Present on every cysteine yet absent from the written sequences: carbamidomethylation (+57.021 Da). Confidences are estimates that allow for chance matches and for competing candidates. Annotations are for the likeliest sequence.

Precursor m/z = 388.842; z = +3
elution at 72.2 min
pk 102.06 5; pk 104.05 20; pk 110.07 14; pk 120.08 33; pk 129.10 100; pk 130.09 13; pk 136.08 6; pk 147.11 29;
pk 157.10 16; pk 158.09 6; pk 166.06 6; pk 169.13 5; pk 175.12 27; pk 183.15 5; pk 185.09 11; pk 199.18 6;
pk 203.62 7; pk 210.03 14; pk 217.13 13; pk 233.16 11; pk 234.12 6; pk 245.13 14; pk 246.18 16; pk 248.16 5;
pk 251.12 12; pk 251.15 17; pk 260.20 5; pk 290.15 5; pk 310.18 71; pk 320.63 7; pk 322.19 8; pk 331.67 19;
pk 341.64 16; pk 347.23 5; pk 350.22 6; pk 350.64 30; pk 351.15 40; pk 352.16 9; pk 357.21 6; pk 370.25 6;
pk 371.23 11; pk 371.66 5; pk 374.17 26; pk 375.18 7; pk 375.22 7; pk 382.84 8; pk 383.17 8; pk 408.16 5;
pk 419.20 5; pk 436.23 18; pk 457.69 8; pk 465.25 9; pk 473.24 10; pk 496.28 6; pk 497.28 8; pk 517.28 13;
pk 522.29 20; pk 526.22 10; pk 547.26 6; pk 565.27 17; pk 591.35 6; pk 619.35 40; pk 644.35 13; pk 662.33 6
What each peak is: 102.06 (immonium E), 110.07 (immonium H), 120.08 (immonium F), 158.09 (y1-NH3), 175.12 (y1), 251.15 (b2), 322.19 (y2), 331.67 (y5++), 350.22 (b3), 351.15 (y8+++), 382.84 (p-H2O+++), 383.17 (p-NH3+++), 408.16 (y6++), 419.20 (y3-NH3), 436.23 (y3), 457.69 (y7++), 526.22 (y8++), 547.26 (y4-H2O), 565.27 (y4), 662.33 (y5)
First choice: LHVDPENFR plus a calcium ion in place of two protons (+37.947 Da), site not determined
Confidence: very likely
Precursor neutral mass: 1163.504 Da

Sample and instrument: This one is from Homo sapiens. The sample: run type: pooled QC; method: Q Exactive HF-X, label-free data-dependent acquisition, unfractionated. For digestion, trypsin was used. Fragmentation method: HCD.